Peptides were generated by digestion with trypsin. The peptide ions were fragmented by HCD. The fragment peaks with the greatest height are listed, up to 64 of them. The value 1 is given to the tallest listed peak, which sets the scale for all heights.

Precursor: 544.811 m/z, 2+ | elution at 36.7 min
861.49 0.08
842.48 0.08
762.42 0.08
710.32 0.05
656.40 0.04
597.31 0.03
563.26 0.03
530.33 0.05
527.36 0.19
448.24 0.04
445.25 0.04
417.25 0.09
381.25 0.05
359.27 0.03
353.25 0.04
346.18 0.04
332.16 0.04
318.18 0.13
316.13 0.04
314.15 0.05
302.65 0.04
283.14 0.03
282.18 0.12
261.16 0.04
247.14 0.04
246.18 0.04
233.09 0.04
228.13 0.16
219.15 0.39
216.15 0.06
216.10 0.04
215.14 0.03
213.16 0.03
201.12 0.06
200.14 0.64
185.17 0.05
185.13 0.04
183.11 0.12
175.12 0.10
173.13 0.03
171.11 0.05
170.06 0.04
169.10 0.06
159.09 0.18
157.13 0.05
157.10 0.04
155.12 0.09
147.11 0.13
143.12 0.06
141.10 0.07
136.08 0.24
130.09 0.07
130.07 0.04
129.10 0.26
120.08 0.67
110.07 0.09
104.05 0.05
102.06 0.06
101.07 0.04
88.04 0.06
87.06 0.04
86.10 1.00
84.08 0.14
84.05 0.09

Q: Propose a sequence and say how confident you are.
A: NIVTMLVGNK (98%)

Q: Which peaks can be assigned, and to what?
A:
| m/z | ion |
|---|---|
| 86.10 | imm L/I |
| 200.14 | a2 |
| 129.10 | y1-H2O |
| 228.13 | b2 |
| 84.08 | imm K-NH3 |
| 147.11 | y1 |
| 318.18 | y3 |
| 417.25 | y4 |
| 762.42 | y7 |
| 861.49 | y8 |
| 130.09 | y1-NH3 |
| 530.33 | y5 |
| 314.15 | internal-VTM-H2O |
| 104.05 | imm M |
| 332.16 | internal-VTM |
| 445.25 | internal-IVTM |
| 261.16 | y2 |
| 87.06 | a1 |
| 346.18 | internal-TML |

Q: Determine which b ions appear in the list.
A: b2.

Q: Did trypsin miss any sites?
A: None.